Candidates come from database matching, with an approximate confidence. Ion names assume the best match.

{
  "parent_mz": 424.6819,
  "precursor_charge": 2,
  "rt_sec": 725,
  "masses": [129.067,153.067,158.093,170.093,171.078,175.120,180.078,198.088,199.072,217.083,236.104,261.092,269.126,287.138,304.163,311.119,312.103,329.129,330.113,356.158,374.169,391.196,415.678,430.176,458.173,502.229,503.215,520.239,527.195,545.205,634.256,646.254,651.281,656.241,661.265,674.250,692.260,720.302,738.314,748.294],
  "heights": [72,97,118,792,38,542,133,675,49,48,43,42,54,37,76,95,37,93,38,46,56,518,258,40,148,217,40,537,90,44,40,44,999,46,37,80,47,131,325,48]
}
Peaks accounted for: y1-NH3 = 158.093 | a2 = 170.093 | y1 = 175.120 | b2-H2O = 180.078 | b2 = 198.088 | int ES-H2O = 199.072 | int ES = 217.083 | int ME = 261.092 | y2-NH3 = 287.138 | y2 = 304.163 | b3-H2O = 311.119 | b3-NH3 = 312.103 | b3 = 329.129 | int S[Dehydrated]ME = 330.113 | y3-NH3 = 374.169 | y3 = 391.196 | precursor-H2O^2 = 415.678 | a4 = 430.176 | b4 = 458.173 | y4-H2O = 502.229 | y4-NH3 = 503.215 | y4 = 520.239 | b5-H2O = 527.195 | b5 = 545.205 | y5-NH3 = 634.256 | a6 = 646.254 | y5 = 651.281 | b6-H2O = 656.241 | b6 = 674.250 | y6 = 720.302
ID: QS[Dehydrated]MESER [85%]
Mods: dehydration on S2; Molecular formula: C32H53N11O14S; Error: -0.2 ppm; Matched intensity: 88%; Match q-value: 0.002; Precursor neutral mass: 847.349 Da; Residues the ladder does not order: none

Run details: Protease for the digest: trypsin. Mass spectrometer Orbitrap Exploris 480, fragmentation HCD.